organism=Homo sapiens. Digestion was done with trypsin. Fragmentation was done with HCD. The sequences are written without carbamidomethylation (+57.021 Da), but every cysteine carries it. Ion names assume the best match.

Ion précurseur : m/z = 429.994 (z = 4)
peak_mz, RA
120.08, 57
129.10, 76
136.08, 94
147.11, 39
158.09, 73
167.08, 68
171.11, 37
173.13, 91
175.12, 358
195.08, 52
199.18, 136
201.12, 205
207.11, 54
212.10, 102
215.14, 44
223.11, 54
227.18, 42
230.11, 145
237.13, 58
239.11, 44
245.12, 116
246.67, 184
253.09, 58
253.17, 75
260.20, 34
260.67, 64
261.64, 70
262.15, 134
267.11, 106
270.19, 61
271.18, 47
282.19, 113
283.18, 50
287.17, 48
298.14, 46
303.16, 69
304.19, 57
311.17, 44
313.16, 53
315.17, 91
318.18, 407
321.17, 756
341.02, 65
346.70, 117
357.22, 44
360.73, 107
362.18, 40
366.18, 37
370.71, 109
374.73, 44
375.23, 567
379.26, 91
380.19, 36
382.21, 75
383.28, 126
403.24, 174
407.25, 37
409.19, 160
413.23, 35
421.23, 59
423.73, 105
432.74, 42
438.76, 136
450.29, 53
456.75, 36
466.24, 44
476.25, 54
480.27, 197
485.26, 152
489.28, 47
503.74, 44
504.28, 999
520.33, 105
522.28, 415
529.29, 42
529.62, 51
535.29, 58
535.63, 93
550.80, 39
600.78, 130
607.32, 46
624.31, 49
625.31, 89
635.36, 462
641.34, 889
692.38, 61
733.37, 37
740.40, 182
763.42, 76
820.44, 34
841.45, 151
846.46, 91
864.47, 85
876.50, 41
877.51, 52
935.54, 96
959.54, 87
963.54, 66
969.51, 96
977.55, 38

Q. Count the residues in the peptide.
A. Its length is 15 residues.

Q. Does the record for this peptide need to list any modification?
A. No, there is none to report.

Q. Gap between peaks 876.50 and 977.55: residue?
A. For a gap of 101.05, the match is threonine (T), with residue mass 101.05.

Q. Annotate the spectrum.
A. y1 +R (175.12), y2 +S (262.15), y3 +L (375.23), y4 +E (504.28), y5 +H (641.34), y5++ (321.17), y6 +V (740.40), y6++ (370.71), y7 +T (841.45), y7++ (421.23), y8++ +A (456.75), y9 +G (969.51), y9++ (485.26), y14+++ (535.29), b2 +IL (227.18), b3 +R (383.28), b4 +H (520.33), b4++ (260.67), b5 +D (635.36), b5++ (318.18), b6++ +I (374.73), b7++ +G (403.24), b8 +A (876.50), b8++ (438.76), b9 +T (977.55), b9++ (489.28), y1-NH3 (158.09), y2-NH3 (245.12), y3-H2O (357.22), y5-NH3 (624.31), y9-H2O++ (476.25), b9-H2O (959.54), b9-H2O++ (480.27), a2 (199.18), int(IG) (171.11), int(TV-CO) (173.13), int(TV) (201.12), int(GAT-H2O) (212.10), int(GAT) (230.11), int(VH) (237.13), int(HE-CO) (239.11), int(HD) (253.09), int(HE) (267.11), int(LR) (270.19), int(HEL-H2O) (362.18), int(HDI) (366.18), int(HEL) (380.19), int(LRH) (407.25), int(RHD) (409.19), int(LRHD) (522.28), y14+++ iso1 (535.63)

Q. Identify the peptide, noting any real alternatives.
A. ILRHDIGATVHELSR
Confidence: 99%